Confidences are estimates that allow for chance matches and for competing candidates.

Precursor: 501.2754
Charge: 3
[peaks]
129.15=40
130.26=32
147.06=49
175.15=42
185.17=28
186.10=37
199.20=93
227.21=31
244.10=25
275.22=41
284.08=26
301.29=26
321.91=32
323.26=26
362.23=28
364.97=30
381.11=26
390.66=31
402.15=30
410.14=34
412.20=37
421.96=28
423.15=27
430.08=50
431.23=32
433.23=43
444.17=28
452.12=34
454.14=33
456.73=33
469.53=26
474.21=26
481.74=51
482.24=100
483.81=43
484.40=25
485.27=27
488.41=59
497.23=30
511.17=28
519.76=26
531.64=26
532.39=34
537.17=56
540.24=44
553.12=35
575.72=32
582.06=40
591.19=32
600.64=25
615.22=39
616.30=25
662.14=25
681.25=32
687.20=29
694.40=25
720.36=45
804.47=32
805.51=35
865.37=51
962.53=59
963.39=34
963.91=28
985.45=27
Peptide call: IIGQQPPVEHLDR - 0.99
Modifications: none | Calculated mass: 1500.8049 Da | Precursor error: -0.3 ppm | Cleavages seen: 5 of 12 | Measured neutral mass: 1500.804 Da | Order taken from the database: Q5-P6, P7-D12
Fragment assignments:
199.20	a2
962.53	b9 or y8
865.37	y7
481.74	y8^2 or b9^2
540.24	y4 or b5
433.23	y7^2
175.15	y1
412.20	b4
227.21	b2
284.08	b3

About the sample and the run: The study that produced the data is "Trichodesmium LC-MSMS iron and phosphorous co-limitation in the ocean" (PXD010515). This sample is of Trichodesmium erythraeum IMS101 origin. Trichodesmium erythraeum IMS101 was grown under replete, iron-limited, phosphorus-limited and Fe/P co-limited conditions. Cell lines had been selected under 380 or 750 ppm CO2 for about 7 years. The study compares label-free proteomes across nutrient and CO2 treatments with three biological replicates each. Conditions of this sample: strain: IMS101. Digest: trypsin. Instrument used: Orbitrap Fusion. MS2 resolution: low (0.5 m/z tolerance).